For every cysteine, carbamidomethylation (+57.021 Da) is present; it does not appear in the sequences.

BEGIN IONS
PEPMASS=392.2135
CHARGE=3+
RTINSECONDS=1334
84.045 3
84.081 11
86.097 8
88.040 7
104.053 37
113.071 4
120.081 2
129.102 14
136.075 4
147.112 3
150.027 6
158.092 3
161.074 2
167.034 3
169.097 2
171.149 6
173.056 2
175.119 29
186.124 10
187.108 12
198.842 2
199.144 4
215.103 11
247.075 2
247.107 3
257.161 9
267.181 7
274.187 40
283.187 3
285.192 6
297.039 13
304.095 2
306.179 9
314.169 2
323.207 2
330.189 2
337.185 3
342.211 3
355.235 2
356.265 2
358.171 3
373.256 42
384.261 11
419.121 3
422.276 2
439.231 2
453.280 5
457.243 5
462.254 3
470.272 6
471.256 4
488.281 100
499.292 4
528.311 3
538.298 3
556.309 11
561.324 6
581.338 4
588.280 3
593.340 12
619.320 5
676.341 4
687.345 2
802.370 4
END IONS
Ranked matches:
#1 GKVVDGMDVVR (firm)
Modifications: none
Theoretical neutral mass: 1173.6176 Da
Error: +0.9 ppm
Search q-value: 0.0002
Cleavage: one end was not made by the enzyme
Stretches of unproven order: G1-K2
Peaks accounted for:
y(1)	175.119
y(2)	274.187
y(3)	373.256
y(4)	488.281
y(5)	619.320
y(6)	676.341
b(2)	186.124
b(3)	285.192
b(4)	384.261
b(5)	499.292
b(6)	556.309
b(7)	687.345
b(8)	802.370
y(1)-17	158.092
y(2)-17	257.161
y(4)-18	470.272
y(4)-17	471.256
b(2)-17	169.097
b(3)-18	267.181
b(6)-18	538.298
a(4)	356.265
a(6)	528.311
int VV-28	171.149
int DG	173.056
int VD-28	187.108
int VV	199.144
int VD	215.103
int MD	247.075
int DGM	304.095
int VVD	314.169
int DGMD	419.121
imm(K-17)	84.081
imm(D)	88.040
imm(M)	104.053

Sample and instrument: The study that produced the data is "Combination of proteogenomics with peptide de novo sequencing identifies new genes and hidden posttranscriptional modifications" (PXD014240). Sample source (organism): Sordaria macrospora. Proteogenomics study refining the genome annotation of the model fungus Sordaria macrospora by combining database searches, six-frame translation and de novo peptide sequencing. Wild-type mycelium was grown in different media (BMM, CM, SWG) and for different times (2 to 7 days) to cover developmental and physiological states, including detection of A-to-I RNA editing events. Sample details: strain: R19027 (wild type); genotype: wild type; genome: PRJNA391581; material: mycelium; time: 7 days; medium: BMM liquid medium; method: trypsin digestion, pH 8. Digestion: trypsin.